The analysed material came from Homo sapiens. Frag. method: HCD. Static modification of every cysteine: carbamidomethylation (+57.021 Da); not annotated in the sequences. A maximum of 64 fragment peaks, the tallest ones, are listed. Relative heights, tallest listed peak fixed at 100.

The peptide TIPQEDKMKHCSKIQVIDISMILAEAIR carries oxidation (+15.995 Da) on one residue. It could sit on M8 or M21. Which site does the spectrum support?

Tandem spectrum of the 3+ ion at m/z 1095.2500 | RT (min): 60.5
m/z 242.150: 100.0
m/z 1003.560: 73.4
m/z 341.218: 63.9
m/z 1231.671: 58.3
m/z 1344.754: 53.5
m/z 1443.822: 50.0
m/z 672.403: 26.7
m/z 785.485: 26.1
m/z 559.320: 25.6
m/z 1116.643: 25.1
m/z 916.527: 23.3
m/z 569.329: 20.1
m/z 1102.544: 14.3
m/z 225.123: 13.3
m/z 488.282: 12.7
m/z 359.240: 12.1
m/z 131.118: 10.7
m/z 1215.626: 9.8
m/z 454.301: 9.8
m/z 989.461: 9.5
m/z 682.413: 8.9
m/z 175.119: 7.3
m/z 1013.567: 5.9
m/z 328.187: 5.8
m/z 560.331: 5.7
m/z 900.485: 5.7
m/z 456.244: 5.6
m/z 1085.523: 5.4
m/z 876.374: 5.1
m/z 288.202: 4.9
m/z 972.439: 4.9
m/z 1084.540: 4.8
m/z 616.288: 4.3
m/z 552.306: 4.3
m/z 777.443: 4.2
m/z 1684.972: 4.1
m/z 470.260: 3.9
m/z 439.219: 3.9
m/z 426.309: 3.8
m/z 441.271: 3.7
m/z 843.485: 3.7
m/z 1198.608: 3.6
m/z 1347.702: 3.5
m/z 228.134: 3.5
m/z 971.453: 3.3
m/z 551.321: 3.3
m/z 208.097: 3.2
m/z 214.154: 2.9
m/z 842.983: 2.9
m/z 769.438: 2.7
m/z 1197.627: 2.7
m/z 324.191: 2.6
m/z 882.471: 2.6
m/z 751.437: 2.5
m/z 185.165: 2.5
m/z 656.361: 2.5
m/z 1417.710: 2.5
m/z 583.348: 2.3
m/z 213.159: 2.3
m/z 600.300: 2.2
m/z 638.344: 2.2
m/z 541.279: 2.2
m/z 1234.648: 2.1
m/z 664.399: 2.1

TIPQEDKM(ox)KHCSKIQVIDISMILAEAIR, with M8 as the site. Checked against y9+ at 1003.560, y11+ at 1231.671 and y12+ at 1344.754: M8 fits, no fit for M21.

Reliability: fairly high
What each peak is: 175.119 is y1+, 185.165 is internal VI-CO, 213.159 is internal VI, 214.154 is internal IQ-CO, 228.134 is internal QV, 242.150 is internal IQ, 288.202 is y2+, 328.187 is internal VID, 341.218 is internal IQV, 359.240 is y3+, 441.271 is internal VIDI, 454.301 is internal IQVI, 456.244 is internal QVID, 488.282 is y4+, 559.320 is y5+, 672.403 is y6+, 777.443 is y14-H2O++, 785.485 is y7+, 842.983 is y15++, 843.485 is y15++ isotope, 916.527 is y8+, 1003.560 is y9+, 1084.540 is b18++, 1116.643 is y10+, 1231.671 is y11+, 1344.754 is y12+, 1443.822 is y13+, 1684.972 is y15+